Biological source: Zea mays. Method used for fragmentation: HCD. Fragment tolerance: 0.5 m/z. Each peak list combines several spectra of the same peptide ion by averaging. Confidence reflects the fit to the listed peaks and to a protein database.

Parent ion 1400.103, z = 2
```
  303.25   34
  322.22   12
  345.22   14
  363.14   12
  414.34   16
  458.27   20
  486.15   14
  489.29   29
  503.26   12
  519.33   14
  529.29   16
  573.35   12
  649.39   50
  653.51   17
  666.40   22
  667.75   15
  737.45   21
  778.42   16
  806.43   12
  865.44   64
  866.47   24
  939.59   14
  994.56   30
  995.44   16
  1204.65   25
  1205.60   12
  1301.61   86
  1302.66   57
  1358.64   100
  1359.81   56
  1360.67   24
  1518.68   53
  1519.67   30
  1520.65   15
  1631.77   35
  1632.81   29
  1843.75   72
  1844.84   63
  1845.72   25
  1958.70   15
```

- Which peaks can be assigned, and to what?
  y2 303.25
b4-H2O 345.22
b4 363.14
y3-H2O 414.34
y4 489.29
b6-H2O 503.26
y5 649.39
b7-H2O 666.40
b8-H2O 737.45
y6 778.42
y7 865.44
y7 iso1 866.47
y8 994.56
y8 iso1 995.44
y10 1204.65
y10 iso1 1205.60
y11 1301.61
y11 iso1 1302.66
y12 1358.64
y12 iso1 1359.81
y13 1518.68
y13 iso1 1519.67
y14 1631.77
y14 iso1 1632.81
y16 1843.75
y16 iso1 1844.84

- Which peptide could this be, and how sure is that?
  FGSASAYASNPDLC(cam)GPPLESEC(cam)GEQR
Posterior probability: 99%

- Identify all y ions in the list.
  y2, y4, y5, y6, y7, y8, y10, y11, y12, y13, y14 and y16.

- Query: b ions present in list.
  b4.

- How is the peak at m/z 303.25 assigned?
  The m/z 303.25 peak is y2, meaning the last 2 residues (QR), charge 1+.